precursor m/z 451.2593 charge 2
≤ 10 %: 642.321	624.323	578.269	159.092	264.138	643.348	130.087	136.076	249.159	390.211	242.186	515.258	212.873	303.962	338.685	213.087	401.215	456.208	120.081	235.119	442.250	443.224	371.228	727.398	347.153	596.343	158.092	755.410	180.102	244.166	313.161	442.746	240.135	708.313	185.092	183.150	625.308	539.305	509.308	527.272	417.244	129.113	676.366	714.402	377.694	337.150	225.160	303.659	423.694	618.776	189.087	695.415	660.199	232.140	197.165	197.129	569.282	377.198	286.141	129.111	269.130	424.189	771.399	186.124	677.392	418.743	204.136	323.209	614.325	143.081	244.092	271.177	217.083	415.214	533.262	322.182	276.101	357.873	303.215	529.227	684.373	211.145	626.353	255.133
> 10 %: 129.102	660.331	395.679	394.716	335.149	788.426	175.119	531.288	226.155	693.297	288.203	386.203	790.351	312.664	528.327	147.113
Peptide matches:
1. IKENELR - 0.99
Mods: none
Elemental formula: C38H68N12O13
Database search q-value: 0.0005
Neutral mass: 900.504 Da
Ion assignments:
R immonium: 129.11
y1-NH3: 158.09
y1: 175.12
b2-NH3: 225.16
b2: 242.19
y2-NH3: 271.18
y2: 288.20
b3: 371.23
y6-NH3(2+): 386.20
y6(2+): 394.72
y3: 417.24
parent-H2O(2+): 442.25
parent-NH3(2+): 442.75
y4: 531.29
y5-H2O: 642.32
y5: 660.33
b6: 727.40
y6-NH3: 771.40
y6: 788.43

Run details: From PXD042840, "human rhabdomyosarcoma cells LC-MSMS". The sample was taken from Homo sapiens. Sample details: run type: blank. Cleavage enzyme: trypsin. Setup: Q Exactive HF, HCD.